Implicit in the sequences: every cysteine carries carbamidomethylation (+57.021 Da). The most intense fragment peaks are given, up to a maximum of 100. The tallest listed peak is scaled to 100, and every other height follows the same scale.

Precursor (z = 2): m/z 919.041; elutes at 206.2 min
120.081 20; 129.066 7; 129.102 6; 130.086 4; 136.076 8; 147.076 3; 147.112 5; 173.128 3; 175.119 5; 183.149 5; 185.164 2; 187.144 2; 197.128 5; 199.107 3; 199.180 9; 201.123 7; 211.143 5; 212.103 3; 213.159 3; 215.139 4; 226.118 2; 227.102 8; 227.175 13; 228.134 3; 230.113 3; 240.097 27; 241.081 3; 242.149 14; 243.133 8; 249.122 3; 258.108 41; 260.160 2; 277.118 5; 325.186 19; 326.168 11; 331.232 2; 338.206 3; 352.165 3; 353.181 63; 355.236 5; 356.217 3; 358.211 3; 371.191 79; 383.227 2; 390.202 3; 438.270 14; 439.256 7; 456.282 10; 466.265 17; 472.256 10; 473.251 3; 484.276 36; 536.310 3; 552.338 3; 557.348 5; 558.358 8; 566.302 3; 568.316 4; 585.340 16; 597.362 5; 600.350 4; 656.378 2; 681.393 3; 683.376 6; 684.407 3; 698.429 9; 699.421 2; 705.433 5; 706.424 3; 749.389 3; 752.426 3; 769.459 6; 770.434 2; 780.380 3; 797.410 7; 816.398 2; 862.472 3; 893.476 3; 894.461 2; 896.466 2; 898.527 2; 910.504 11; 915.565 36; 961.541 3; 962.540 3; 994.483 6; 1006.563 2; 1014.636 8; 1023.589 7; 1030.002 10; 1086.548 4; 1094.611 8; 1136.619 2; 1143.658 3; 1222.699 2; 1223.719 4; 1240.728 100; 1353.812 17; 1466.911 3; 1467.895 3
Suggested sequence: EQLIIPQ[Deamidated]VPLFNILAK
Assignment confidence: 0.99
Also possible: none
Molecular formula: C88H145N19O23
Intensity explained: 72%
Taxon: Homo sapiens
Neutral mass: 1836.067 Da
Order not shown by the fragments: E1-Q2, P9-L10, N12-I13, L14-A15
Assignments: {"120.081": "imm F", "129.102": "y1-H2O", "130.086": "y1-NH3", "147.112": "y1", "183.149": "IP-CO internal", "197.128": "VP internal", "199.107": "PQ[Deamidated]-CO internal", "199.180": "LI-CO internal", "201.123": "y2-NH3", "211.143": "IP internal", "227.102": "PQ[Deamidated] internal", "227.175": "LI internal", "228.134": "NI internal", "230.113": "a2", "240.097": "b2-H2O", "241.081": "b2-NH3", "242.149": "QL internal", "258.108": "b2", "326.168": "PQ[Deamidated]V internal", "331.232": "y3", "353.181": "b3-H2O", "355.236": "QLI internal", "358.211": "PLF internal", "371.191": "b3", "439.256": "IPQ[Deamidated]V internal", "456.282": "a4", "466.265": "b4-H2O", "472.256": "PLFN internal", "484.276": "b4", "536.310": "PQ[Deamidated]VPL internal", "558.358": "y5", "585.340": "PLFNI internal", "597.362": "b5", "683.376": "PQ[Deamidated]VPLF internal", "705.433": "y6", "898.527": "y8-NH3", "915.565": "y8", "1014.636": "y9", "1143.658": "y10", "1223.719": "y11-NH3", "1240.728": "y11", "1353.812": "y12", "1466.911": "y13"}

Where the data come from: The sample under study is from Homo sapiens. Method-development study that tests isoelectric focusing of peptides on immobilized pH gradient (IPG) strips as a first fractionation dimension for deep shotgun proteomics of HEK293 cells. Different strip types, strip cutting schemes (e.g. 6 versus 24 pieces), peptide loads (25 µg, 250 µg, 1 mg) and elution steps were compared, with unfractionated digests as reference. Proteins were digested with trypsin. Fragmentation: HCD.